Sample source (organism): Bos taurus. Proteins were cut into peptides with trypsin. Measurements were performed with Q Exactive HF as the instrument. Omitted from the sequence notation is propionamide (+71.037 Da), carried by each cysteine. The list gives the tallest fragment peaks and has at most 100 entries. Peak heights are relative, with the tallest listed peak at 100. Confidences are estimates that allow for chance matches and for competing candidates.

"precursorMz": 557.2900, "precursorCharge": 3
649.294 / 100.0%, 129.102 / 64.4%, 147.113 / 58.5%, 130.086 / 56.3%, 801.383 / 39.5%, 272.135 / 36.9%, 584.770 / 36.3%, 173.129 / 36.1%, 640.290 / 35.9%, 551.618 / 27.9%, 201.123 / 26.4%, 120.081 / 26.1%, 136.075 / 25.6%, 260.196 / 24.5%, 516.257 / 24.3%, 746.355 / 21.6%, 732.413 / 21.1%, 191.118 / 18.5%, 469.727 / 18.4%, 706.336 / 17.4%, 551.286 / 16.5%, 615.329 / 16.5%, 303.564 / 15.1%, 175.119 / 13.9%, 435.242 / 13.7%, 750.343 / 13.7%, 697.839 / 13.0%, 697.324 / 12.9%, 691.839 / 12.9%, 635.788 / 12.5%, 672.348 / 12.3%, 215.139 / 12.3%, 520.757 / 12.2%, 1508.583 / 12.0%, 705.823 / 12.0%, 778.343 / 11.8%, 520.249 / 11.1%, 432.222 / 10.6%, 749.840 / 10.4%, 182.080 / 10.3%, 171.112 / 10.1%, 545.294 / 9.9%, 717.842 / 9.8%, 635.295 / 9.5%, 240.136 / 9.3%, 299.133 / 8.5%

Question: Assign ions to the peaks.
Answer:
649.294: b11²⁺
129.102: y1-H2O
147.113: y1
130.086: y1-NH3
801.383: b7
272.135: b2
584.770: b10²⁺
640.290: b11-H2O²⁺
551.618: parent-NH3³⁺
120.081: F immonium
260.196: y2
516.257: b4
732.413: y6
469.727: b8²⁺
551.286: parent-H2O³⁺
615.329: b5
435.242: y7²⁺
697.324: b12-NH3²⁺
672.348: b6
520.249: b9²⁺

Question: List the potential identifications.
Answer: RDPFVGEHTEEILK - 99%